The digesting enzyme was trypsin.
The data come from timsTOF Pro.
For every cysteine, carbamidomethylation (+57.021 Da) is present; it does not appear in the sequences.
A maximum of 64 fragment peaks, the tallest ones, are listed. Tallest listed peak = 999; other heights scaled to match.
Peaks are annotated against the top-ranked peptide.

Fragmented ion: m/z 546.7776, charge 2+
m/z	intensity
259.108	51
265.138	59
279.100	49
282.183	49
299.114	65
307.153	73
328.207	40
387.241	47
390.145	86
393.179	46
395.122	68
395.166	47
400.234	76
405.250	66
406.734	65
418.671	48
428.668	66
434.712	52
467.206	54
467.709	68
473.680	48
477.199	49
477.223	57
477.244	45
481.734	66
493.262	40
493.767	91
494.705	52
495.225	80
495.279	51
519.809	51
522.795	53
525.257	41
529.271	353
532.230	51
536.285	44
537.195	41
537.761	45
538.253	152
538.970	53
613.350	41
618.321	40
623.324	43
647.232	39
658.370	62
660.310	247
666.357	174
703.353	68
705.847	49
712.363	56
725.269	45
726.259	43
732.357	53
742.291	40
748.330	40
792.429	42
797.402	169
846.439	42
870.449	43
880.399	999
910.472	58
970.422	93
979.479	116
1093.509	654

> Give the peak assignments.
y(4) = 529.27, y(4)²⁺ = 265.14, y(5) +M = 660.31, y(7) +GY = 880.40

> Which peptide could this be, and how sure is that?
LVGYMPQER (99%)